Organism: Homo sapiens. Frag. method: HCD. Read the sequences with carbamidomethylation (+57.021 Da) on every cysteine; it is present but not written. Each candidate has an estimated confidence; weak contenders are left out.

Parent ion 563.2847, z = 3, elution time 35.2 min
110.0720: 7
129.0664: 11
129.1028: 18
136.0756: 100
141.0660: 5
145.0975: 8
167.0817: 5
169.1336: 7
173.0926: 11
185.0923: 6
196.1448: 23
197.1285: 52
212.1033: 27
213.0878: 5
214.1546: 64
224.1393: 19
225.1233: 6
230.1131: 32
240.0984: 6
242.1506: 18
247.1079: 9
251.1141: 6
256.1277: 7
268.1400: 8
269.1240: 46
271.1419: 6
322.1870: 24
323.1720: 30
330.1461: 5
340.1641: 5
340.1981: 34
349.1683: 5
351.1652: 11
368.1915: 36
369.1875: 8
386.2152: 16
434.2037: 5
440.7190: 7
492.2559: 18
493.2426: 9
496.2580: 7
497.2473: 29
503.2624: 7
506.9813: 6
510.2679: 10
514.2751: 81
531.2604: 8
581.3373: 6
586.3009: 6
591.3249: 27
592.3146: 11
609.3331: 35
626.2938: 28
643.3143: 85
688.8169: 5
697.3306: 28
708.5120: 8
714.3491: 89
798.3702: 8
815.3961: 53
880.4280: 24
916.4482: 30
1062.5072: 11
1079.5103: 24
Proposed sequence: QLPNGVYTTAEQRPN
How sure: near certain, 99%
Precursor mass error: -0.2 ppm
Bond coverage: 10 of 14
Organism: Homo sapiens
Measured neutral mass: 1686.832 Da
Order not shown by the fragments: Q1-L2, P3-G5, P14-N15
Annotated peaks: 230.1131: y2; 386.2152: y3; 514.2751: y4; 643.3143: y5; 714.3491: y6; 815.3961: y7; 916.4482: y8; 1079.5103: y9; 242.1506: b2; 510.2679: b5; 609.3331: b6; 212.1033: y2-H2O; 213.0878: y2-NH3; 369.1875: y3-NH3; 497.2473: y4-NH3; 626.2938: y5-NH3; 697.3306: y6-NH3; 349.1683: y6-NH3^2+; 798.3702: y7-NH3; 531.2604: y9-H2O^2+; 224.1393: b2-H2O; 225.1233: b2-NH3; 492.2559: b5-H2O; 493.2426: b5-NH3; 591.3249: b6-H2O; 592.3146: b6-NH3; 214.1546: a2; 581.3373: a6; 145.0975: int(TA-CO); 173.0926: int(TA); 269.1240: int(PNG); 271.1419: int(NGV); 368.1915: int(PNGV); 434.2037: int(NGVY); 136.0756: Imm-Y